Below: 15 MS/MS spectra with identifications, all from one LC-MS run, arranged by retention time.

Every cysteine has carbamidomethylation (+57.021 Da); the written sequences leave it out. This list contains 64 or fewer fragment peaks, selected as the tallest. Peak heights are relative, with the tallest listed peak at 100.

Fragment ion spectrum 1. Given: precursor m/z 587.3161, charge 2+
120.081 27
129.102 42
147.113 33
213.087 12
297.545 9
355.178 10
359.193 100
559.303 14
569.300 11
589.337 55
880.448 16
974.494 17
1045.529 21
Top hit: KAEQQPPTFK, probability 99%
Elemental formula: C53H84N14O16
Explained intensity: 57%
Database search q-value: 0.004
Source protein: Holocytochrome-c synthase (CYC3, P06182)
Protein positions: 203-212
Fragment ions: imm F at 120.081 | y1-H2O at 129.102 | y1 at 147.113 | y5 at 589.337 | b8 at 880.448 | y8 at 974.494 | y9 at 1045.529

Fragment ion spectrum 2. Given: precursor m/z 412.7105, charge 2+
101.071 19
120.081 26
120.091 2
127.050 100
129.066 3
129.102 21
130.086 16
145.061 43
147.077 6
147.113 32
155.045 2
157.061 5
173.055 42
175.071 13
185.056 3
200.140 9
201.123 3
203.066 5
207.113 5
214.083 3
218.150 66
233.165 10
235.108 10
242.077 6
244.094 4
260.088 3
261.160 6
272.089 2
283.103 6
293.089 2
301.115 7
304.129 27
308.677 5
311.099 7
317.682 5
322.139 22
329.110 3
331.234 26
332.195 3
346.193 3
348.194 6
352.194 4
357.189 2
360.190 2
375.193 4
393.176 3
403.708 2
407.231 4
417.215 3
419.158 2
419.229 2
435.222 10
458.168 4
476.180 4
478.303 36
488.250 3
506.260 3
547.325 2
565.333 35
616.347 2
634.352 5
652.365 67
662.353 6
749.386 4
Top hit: GDSSFIAK, probability 99%
Elemental formula: C36H57N9O13
Explained intensity: 75%
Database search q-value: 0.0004
Source protein: Cytochrome c oxidase subunit 5A, mitochondrial (COX5A, P00424)
Protein positions: 90-97
Fragment ions: imm F at 120.081 | y1-H2O at 129.102 | y1-NH3 at 130.086 | a2 at 145.061 | int(SS-CO) at 147.077 | y1 at 147.113 | b2-H2O at 155.045 | int(SS-H2O) at 157.061 | b2 at 173.055 | int(SS) at 175.071 | int(DS-H2O) at 185.056 | y2-H2O at 200.140 | y2-NH3 at 201.123 | int(DS) at 203.066 | int(SF-CO) at 207.113 | y2 at 218.150 | int(FI-CO) at 233.165 | int(SF) at 235.108 | b3-H2O at 242.077 | b3 at 260.088 | int(FI) at 261.160 | int(SSF-H2O) at 304.129 | y6-H2O++ at 317.682 | int(SSF) at 322.139 | b4-H2O at 329.110 | y3 at 331.234 | int(FIA) at 332.195 | int(SFI) at 348.194 | y7-H2O++ at 375.193 | parent-H2O++ at 403.708 | int(SFIA) at 419.229 | int(SSFI) at 435.222 | b5-H2O at 476.180 | y4 at 478.303 | y5-H2O at 547.325 | y5 at 565.333 | y6-H2O at 634.352 | y6 at 652.365 | y7-H2O at 749.386

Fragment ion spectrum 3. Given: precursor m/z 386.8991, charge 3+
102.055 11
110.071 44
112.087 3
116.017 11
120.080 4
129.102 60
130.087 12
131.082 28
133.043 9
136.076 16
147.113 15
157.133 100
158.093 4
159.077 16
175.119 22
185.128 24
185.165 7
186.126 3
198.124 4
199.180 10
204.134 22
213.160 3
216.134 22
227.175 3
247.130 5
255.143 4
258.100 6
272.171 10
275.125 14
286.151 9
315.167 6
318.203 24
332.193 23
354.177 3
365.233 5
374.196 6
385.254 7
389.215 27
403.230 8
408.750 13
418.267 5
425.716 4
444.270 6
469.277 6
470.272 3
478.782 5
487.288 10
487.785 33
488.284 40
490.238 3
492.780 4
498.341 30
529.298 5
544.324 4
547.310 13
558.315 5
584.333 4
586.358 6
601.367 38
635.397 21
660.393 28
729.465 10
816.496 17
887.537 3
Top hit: ALSASKLVGQGK, probability 99%
Elemental formula: C50H91N15O16
Explained intensity: 60%
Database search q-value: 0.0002
Source protein: ATP synthase subunit 5, mitochondrial (ATP5, P09457)
Protein positions: 157-168
Fragment ions: y1-H2O at 129.102 | y1-NH3 at 130.087 | int(SA-CO) at 131.082 | y1 at 147.113 | a2 at 157.133 | int(SA) at 159.077 | b2 at 185.128 | int(LV-CO) at 185.165 | int(SK-H2O) at 198.124 | y2 at 204.134 | int(LV) at 213.160 | int(SK) at 216.134 | y3-NH3 at 315.167 | y3 at 332.193 | y7++ at 365.233 | y4 at 389.215 | y8++ at 408.750 | y9++ at 444.270 | b10-H2O++ at 469.277 | y10-H2O++ at 478.782 | y10++ at 487.785 | y5 at 488.284 | y11++ at 544.324 | y6-NH3 at 584.333 | y6 at 601.367 | y7 at 729.465 | y8 at 816.496 | y9 at 887.537

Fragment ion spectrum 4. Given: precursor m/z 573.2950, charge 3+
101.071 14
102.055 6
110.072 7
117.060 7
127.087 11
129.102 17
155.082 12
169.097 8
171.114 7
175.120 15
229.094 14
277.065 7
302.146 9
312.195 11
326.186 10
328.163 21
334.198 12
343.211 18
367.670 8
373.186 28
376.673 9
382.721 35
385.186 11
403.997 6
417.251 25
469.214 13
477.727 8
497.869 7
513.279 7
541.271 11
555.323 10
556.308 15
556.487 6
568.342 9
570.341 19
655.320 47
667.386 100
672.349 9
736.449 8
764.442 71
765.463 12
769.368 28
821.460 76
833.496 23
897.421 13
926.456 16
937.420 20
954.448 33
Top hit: [+42.0106]-SSRPANNQGPPNLPAR, probability 99%
Elemental formula: C71H116N26O24
Explained intensity: 75%
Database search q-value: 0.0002
Source protein: Pore membrane protein of 33 kDa (POM33, Q12164)
Protein positions: 2-17
Fragment ions: imm Q at 101.071 | a1 at 102.055 | int(GP-CO) at 127.087 | int(GP) at 155.082 | int(PA) at 169.097 | y1 at 175.120 | int(NN) at 229.094 | y3-NH3 at 326.186 | b6++ at 328.163 | y6++ at 334.198 | y3 at 343.211 | b3 at 373.186 | b7-NH3++ at 376.673 | y7++ at 382.721 | b7++ at 385.186 | b9-NH3++ at 469.214 | b9++ at 477.727 | a5 at 513.279 | b5 at 541.271 | y5 at 570.341 | b6 at 655.320 | y6 at 667.386 | y7 at 764.442 | b7 at 769.368 | y8 at 821.460 | b8 at 897.421 | b9-NH3 at 937.420 | b9 at 954.448

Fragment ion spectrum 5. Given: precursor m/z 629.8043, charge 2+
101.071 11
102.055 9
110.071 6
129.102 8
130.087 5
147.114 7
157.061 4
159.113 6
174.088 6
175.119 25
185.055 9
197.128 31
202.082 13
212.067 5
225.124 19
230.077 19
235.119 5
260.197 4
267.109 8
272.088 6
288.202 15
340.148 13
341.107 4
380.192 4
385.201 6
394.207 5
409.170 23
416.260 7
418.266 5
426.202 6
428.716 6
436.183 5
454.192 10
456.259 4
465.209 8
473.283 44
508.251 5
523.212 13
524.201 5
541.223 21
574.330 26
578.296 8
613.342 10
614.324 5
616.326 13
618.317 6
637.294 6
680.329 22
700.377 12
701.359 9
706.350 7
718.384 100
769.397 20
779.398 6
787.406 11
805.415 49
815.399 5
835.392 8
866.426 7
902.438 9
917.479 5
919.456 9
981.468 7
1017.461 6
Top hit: [-17.0265]-QLDNSSGTGQLR, probability 99%
Elemental formula: C50H83N17O21
Explained intensity: 66%
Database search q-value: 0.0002
Source protein: Probable electron transfer flavoprotein-ubiquinone oxidoreductase, mitochondrial (CIR2, Q08822)
Protein positions: 83-94
Fragment ions: imm Q at 101.071 | int(NS-CO) at 174.088 | y1 at 175.119 | a2 at 197.128 | int(NS) at 202.082 | b2 at 225.124 | int(DN) at 230.077 | y2 at 288.202 | b3 at 340.148 | y8-H2O++ at 394.207 | y3 at 416.260 | b4-H2O at 436.183 | b4 at 454.192 | y4-NH3 at 456.259 | y4 at 473.283 | b5-H2O at 523.212 | b5-NH3 at 524.201 | b5 at 541.223 | y5 at 574.330 | y6-H2O at 613.342 | y6-NH3 at 614.324 | y7-H2O at 700.377 | y7-NH3 at 701.359 | y7 at 718.384 | y8-H2O at 787.406 | y8 at 805.415 | y9-NH3 at 902.438 | y9 at 919.456 | y10-NH3 at 1017.461
Likely co-fragmented peptide: TPHEIQEANSVDM[+15.9949]SALK/3 at m/z 629.30, with y1 at 147.114 | y2 at 260.197 | y4 at 418.266 | b4 at 465.209 | b5 at 578.296 | y6 at 680.329 | b6 at 706.350 | y7 at 779.398 | b7 at 835.392 | y8 at 866.426

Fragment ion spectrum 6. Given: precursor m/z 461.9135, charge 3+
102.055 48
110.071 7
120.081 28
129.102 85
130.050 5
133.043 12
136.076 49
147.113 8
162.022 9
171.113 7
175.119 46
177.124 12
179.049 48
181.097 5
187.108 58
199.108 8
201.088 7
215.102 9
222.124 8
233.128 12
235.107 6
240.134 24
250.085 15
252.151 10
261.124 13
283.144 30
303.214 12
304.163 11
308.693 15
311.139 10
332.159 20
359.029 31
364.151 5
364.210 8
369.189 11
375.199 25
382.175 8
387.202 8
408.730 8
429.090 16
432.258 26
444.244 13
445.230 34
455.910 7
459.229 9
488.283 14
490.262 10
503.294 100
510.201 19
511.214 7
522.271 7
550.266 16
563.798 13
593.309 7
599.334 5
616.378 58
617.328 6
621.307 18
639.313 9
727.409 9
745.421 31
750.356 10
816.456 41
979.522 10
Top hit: EKFYAELAERK, probability 99%
Elemental formula: C63H98N16O19
Explained intensity: 58%
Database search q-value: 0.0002
Source protein: Cytochrome c oxidase subunit 9, mitochondrial (COX9, P07255)
Protein positions: 45-55
Fragment ions: a1 at 102.055 | imm F at 120.081 | y1-H2O at 129.102 | imm Y at 136.076 | y1 at 147.113 | int(AE) at 201.088 | int(YA) at 235.107 | b2-H2O at 240.134 | y4++ at 252.151 | int(FY-CO) at 283.144 | y2 at 303.214 | y5++ at 308.693 | int(FY) at 311.139 | int(YAE) at 364.151 | y6-H2O++ at 364.210 | int(FYA) at 382.175 | b3-H2O at 387.202 | y7++ at 408.730 | y3 at 432.258 | parent-H2O+++ at 455.910 | y8++ at 490.262 | y4 at 503.294 | b4-H2O at 550.266 | y9++ at 563.798 | y5 at 616.378 | b5-H2O at 621.307 | b5 at 639.313 | y6-H2O at 727.409 | y6 at 745.421 | y7 at 816.456 | y8 at 979.522

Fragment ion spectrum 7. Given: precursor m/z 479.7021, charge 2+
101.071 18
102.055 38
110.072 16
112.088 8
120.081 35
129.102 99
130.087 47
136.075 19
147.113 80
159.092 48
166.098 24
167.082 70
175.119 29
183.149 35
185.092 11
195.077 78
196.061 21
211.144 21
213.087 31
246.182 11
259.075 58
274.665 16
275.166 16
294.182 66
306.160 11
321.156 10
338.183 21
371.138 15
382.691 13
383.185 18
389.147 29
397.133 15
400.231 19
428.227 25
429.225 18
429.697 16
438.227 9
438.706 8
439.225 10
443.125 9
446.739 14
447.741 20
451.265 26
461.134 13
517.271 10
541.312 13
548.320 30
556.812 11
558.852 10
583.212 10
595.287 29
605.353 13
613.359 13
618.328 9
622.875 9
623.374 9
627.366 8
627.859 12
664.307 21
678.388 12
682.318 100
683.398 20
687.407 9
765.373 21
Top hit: EM[+15.9949]SDWFK, probability 98%
Elemental formula: C43H59N9O14S
Explained intensity: 44%
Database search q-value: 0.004
Source protein: Alanine--glyoxylate aminotransferase 1 (AGX1, P43567)
Protein positions: 288-294
Fragment ions: a1 at 102.055 | imm F at 120.081 | y1-H2O at 129.102 | y1-NH3 at 130.087 | y1 at 147.113 | imm W at 159.092 | b2-CH4SO at 213.087 | b2-H2O at 259.075 | y2 at 294.182 | int(SDW) at 389.147 | b4-H2O at 461.134 | y4 at 595.287 | y5-H2O at 664.307 | y5 at 682.318
Likely co-fragmented peptide: DRGVLQEIRPAKPLYR/4 at m/z 478.53, with y1 at 175.119 | y2 at 338.183 | b4 at 428.227 | y3 at 451.265 | b5 at 541.312 | y4 at 548.320

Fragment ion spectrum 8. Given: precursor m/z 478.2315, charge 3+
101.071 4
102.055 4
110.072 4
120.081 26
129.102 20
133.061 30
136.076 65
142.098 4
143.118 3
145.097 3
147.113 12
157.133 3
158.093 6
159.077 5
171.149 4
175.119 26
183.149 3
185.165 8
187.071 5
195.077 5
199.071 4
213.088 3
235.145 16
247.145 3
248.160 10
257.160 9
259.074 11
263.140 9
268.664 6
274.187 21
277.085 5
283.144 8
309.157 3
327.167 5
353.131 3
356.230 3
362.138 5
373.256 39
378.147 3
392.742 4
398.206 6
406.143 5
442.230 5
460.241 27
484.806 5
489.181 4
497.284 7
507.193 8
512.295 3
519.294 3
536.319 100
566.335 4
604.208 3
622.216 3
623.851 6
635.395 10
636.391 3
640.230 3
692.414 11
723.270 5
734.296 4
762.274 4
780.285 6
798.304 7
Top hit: EM[+15.9949]FTDTGVYVVR, probability 99%
Elemental formula: C63H97N15O21S
Explained intensity: 64%
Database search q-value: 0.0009
Source protein: Altered inheritance rate of mitochondria protein 25 (AIM25, P47140)
Protein positions: 256-267
Fragment ions: a1 at 102.055 | imm F at 120.081 | imm Y at 136.076 | y1-NH3 at 158.093 | int(TG) at 159.077 | y1 at 175.119 | b2-CH4SO at 213.088 | int(VY-CO) at 235.145 | y2-NH3 at 257.160 | b2-H2O at 259.074 | int(VY) at 263.140 | y4++ at 268.664 | y2 at 274.187 | b2 at 277.085 | y3-NH3 at 356.230 | y3 at 373.256 | b3-H2O at 406.143 | b4-H2O at 507.193 | y4-NH3 at 519.294 | y4 at 536.319 | b5-H2O at 622.216 | y5 at 635.395 | b5 at 640.230 | y6 at 692.414 | b6-H2O at 723.270 | b7-CH4SO at 734.296 | b7-H2O at 780.285 | b7 at 798.304

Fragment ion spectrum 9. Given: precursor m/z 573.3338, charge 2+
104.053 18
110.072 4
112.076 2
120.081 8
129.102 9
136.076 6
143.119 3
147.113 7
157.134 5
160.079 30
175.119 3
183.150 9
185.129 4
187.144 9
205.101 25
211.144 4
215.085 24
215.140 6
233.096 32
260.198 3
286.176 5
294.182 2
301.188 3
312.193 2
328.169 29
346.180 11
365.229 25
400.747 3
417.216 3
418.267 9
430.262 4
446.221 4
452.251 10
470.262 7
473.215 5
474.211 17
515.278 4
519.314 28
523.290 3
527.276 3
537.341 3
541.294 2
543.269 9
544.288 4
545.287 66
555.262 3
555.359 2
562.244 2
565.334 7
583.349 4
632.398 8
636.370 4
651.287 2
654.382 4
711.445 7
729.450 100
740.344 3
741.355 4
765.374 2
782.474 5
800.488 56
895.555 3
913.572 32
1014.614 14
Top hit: MTIAPITGTIK, probability 99%
Elemental formula: C51H92N12O15S
Explained intensity: 69%
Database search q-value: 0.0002
Source protein: Cytochrome c oxidase subunit 9, mitochondrial (COX9, P07255)
Protein positions: 1-11
Fragment ions: imm M at 104.053 | y1-H2O at 129.102 | y1 at 147.113 | int(IA-CO) at 157.134 | int(PI-CO) at 183.150 | int(IA) at 185.129 | int(TI-CO) at 187.144 | a2 at 205.101 | int(PI) at 211.144 | b2-H2O at 215.085 | int(TI) at 215.140 | b2 at 233.096 | y2 at 260.198 | int(TIA) at 286.176 | int(PIT-H2O) at 294.182 | int(PIT) at 312.193 | b3-H2O at 328.169 | b3 at 346.180 | y7++ at 365.229 | y8++ at 400.747 | b4 at 417.216 | y4 at 418.267 | int(PITGT) at 470.262 | y5 at 519.314 | int(PITGTI) at 583.349 | y6 at 632.398 | y7-H2O at 711.445 | y7 at 729.450 | y8-H2O at 782.474 | y8 at 800.488 | y9-H2O at 895.555 | y9 at 913.572 | y10 at 1014.614

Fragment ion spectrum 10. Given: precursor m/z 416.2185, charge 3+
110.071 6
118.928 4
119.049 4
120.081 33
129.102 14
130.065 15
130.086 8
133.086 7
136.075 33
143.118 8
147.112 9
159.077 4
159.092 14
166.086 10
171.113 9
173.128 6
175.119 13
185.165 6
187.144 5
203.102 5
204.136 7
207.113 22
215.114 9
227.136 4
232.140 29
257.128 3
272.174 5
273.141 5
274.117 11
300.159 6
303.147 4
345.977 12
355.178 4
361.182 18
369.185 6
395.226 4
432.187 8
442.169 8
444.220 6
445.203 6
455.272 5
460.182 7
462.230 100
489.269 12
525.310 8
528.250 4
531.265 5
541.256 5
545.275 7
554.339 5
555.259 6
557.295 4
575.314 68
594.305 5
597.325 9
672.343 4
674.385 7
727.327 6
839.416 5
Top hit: IGESWVITEGR, probability 99%
Elemental formula: C55H87N15O18
Explained intensity: 48%
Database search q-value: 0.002
Source protein: Cytochrome c oxidase subunit 26, mitochondrial (COX26, Q2V2P9)
Protein positions: 24-34
Fragment ions: a2 at 143.118 | imm W at 159.092 | b2 at 171.113 | y1 at 175.119 | y2-NH3 at 215.114 | y2 at 232.140 | int(SW) at 274.117 | b3 at 300.159 | y3 at 361.182 | y4-H2O at 444.220 | y4-NH3 at 445.203 | int(GESW) at 460.182 | y4 at 462.230 | b5-H2O at 555.259 | y5 at 575.314 | b6 at 672.343 | y6 at 674.385

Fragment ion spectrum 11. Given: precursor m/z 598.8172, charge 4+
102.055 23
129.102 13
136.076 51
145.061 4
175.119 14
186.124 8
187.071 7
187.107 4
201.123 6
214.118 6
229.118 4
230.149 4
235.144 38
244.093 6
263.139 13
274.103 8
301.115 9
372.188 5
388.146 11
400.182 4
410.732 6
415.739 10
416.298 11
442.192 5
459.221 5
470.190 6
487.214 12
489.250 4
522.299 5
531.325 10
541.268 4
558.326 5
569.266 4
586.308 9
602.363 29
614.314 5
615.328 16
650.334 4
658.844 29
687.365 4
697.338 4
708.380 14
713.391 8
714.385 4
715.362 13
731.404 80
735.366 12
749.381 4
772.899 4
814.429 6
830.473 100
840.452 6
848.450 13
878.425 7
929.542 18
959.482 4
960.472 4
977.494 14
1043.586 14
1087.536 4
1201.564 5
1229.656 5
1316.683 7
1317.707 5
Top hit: VYTKENLEVSGENVVEADLKR, probability 99%
Elemental formula: C103H170N28O37
Explained intensity: 83%
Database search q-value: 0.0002
Source protein: Cytochrome b-c1 complex subunit 2, mitochondrial (QCR2, P07257)
Protein positions: 179-199
Fragment ions: imm E at 102.055 | imm Y at 136.076 | int(SG) at 145.061 | y1 at 175.119 | int(NV-CO) at 186.124 | int(GE) at 187.071 | int(VS) at 187.107 | int(EV-CO) at 201.123 | int(NV) at 214.118 | int(EV) at 229.118 | int(TK) at 230.149 | a2 at 235.144 | int(EN) at 244.093 | b2 at 263.139 | int(SGE) at 274.103 | int(GEN) at 301.115 | int(KEN) at 372.188 | int(SGEN) at 388.146 | int(GENV) at 400.182 | y7++ at 415.739 | y3 at 416.298 | b8++ at 489.250 | y9++ at 522.299 | y4 at 531.325 | y5 at 602.363 | y11++ at 615.328 | y12-NH3++ at 650.334 | y12++ at 658.844 | y13++ at 708.380 | y6-H2O at 713.391 | y6-NH3 at 714.385 | y6 at 731.404 | b6 at 735.366 | y14++ at 772.899 | y7 at 830.473 | b7 at 848.450 | y8 at 929.542 | b8-H2O at 959.482 | b8-NH3 at 960.472 | b8 at 977.494 | y9 at 1043.586 | y11 at 1229.656 | y12 at 1316.683

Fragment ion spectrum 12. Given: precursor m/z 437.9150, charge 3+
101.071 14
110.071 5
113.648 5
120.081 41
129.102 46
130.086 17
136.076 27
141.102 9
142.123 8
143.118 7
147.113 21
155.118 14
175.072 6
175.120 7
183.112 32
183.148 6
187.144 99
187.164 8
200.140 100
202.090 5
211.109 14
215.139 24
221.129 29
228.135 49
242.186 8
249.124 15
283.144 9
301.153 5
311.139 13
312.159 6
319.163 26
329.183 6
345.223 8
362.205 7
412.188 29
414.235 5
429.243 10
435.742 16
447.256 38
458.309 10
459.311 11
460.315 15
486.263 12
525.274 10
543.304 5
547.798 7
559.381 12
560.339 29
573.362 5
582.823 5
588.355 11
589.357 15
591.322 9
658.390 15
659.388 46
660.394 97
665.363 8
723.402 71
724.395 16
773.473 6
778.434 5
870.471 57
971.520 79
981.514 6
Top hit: INITFYIKGDK, probability 99%
Elemental formula: C62H98N14O17
Explained intensity: 67%
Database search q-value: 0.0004
Source protein: Cytochrome c oxidase assembly factor 1 (COA1, P40452)
Protein positions: 143-153
Fragment ions: imm F at 120.081 | y1-H2O at 129.102 | y1-NH3 at 130.086 | imm Y at 136.076 | y1 at 147.113 | int(IT-CO) at 187.144 | a2 at 200.140 | b2-NH3 at 211.109 | int(IT) at 215.139 | int(TF-CO) at 221.129 | b2 at 228.135 | int(IK) at 242.186 | int(TF) at 249.124 | int(FY-CO) at 283.144 | y3-H2O at 301.153 | int(FY) at 311.139 | y3 at 319.163 | int(NIT) at 329.183 | y6++ at 362.205 | int(TFY) at 412.188 | int(IKGD) at 414.235 | y4-H2O at 429.243 | y7++ at 435.742 | y4 at 447.256 | y8++ at 486.263 | int(ITFY) at 525.274 | y5 at 560.339 | y6 at 723.402 | y7 at 870.471 | y8 at 971.520

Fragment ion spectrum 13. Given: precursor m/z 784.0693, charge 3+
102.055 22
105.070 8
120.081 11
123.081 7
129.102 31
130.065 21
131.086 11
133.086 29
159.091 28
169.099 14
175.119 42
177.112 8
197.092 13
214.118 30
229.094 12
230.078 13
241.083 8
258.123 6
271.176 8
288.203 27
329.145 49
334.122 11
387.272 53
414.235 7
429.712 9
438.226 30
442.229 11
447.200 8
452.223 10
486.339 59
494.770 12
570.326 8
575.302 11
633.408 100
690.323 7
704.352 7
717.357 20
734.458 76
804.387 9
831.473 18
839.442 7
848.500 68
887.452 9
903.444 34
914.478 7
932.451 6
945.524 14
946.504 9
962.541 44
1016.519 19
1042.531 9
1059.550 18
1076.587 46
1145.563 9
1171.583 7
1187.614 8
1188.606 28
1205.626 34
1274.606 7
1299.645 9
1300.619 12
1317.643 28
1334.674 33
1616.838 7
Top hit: VNDLKM[+15.9949]WLEENNNTFVVIR, probability 99%
Elemental formula: C104H164N28O32S
Explained intensity: 78%
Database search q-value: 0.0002
Source protein: Mitochondrial escape protein 2 (YME2, P32843)
Protein positions: 368-386
Fragment ions: imm E at 102.055 | imm F at 120.081 | imm W at 159.091 | y1 at 175.119 | b2-NH3 at 197.092 | b2 at 214.118 | int(NN) at 229.094 | int(ND) at 230.078 | y2-NH3 at 271.176 | y2 at 288.203 | b3 at 329.145 | int(M[+15.9949]W) at 334.122 | y3 at 387.272 | a4 at 414.235 | b4 at 442.229 | b7++ at 452.223 | y4 at 486.339 | b5 at 570.326 | int(LKM[+15.9949]W) at 575.302 | y5 at 633.408 | b6 at 717.357 | y6 at 734.458 | y7-NH3 at 831.473 | b7-CH4SO at 839.442 | y7 at 848.500 | b7 at 903.444 | y8-NH3 at 945.524 | y8 at 962.541 | b8 at 1016.519 | y9-NH3 at 1059.550 | y9 at 1076.587 | b9 at 1145.563 | y10-H2O at 1187.614 | y10-NH3 at 1188.606 | y10 at 1205.626 | b10 at 1274.606 | y11-NH3 at 1317.643 | y11 at 1334.674

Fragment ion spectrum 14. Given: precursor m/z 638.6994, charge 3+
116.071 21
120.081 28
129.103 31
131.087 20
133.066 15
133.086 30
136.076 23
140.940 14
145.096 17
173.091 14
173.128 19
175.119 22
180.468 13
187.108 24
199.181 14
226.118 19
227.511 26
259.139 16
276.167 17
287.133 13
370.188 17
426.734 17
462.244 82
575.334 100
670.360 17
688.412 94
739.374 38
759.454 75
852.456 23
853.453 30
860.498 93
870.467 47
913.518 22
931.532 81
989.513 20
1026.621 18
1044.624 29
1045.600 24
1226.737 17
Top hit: VSGAQNLSLLATALIWTR, probability 99%
Elemental formula: C86H144N24O25
Explained intensity: 72%
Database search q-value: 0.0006
Source protein: Mitochondrial pyruvate carrier 3 (MPC3, P53311)
Protein positions: 49-66
Fragment ions: int(AT-CO) at 145.096 | int(AT) at 173.091 | y1 at 175.119 | b2 at 187.108 | b3-H2O at 226.118 | y2-NH3 at 259.139 | y2 at 276.167 | y3 at 462.244 | y4 at 575.334 | b7 at 670.360 | y5 at 688.412 | b8-H2O at 739.374 | y6 at 759.454 | b9-H2O at 852.456 | b9-NH3 at 853.453 | y7 at 860.498 | b9 at 870.467 | y8-H2O at 913.518 | y8 at 931.532 | y9-H2O at 1026.621 | y9 at 1044.624 | y11-H2O at 1226.737

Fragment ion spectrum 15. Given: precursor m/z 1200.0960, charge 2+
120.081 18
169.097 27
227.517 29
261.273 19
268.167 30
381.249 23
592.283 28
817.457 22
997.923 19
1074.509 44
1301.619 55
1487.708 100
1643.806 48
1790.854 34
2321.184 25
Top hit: APVLGGNFGVWGGLFSTFDCAVK, probability 90%
Elemental formula: C112H163N27O30S
Explained intensity: 78%
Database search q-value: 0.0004
Source protein: Mitochondrial import inner membrane translocase subunit TIM17 (TIM17, P39515)
Protein positions: 58-80
Fragment ions: imm F at 120.081 | b2 at 169.097 | b3 at 268.167 | b4 at 381.249 | y5 at 592.283 | y9 at 1074.509 | y12 at 1301.619 | y13 at 1487.708 | y15 at 1643.806 | y16 at 1790.854

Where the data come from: The sample was sourced from Saccharomyces cerevisiae. Sample conditions: material: mitochondria. The protein sample was treated with trypsin for digestion. The measurements were made on Orbitrap Exploris 480.